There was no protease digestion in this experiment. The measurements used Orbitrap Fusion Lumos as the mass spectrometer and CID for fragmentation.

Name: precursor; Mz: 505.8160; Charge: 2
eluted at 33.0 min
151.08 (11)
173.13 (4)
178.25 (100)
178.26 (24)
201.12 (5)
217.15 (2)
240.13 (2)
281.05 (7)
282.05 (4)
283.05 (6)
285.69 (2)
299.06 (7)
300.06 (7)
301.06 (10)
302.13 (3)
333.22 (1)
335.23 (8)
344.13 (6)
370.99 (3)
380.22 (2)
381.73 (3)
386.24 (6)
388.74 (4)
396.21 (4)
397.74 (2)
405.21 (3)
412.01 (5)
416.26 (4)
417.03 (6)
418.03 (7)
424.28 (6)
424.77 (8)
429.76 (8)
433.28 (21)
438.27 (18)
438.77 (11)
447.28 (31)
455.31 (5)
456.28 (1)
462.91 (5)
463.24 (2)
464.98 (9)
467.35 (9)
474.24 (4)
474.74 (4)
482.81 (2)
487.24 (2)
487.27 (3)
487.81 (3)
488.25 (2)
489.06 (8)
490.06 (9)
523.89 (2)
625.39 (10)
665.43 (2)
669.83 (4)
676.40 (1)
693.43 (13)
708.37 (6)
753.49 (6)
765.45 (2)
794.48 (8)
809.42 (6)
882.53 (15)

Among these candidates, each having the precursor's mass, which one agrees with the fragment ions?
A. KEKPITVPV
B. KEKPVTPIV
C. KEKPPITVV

Answer: C
Per candidate, the matched b and y ions number 5 for A, 5 for B and 9 for C.

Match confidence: 99%
Labelled peaks:
mz,ion
217.15,y2
240.13,b2-H2O
386.24,b3
388.74,b7-H2O++
397.74,b7++
438.27,b8-H2O++
438.77,b8-NH3++
447.28,b8++
625.39,y6
665.43,a6
676.40,b6-NH3
693.43,b6
753.49,y7
794.48,b7
882.53,y8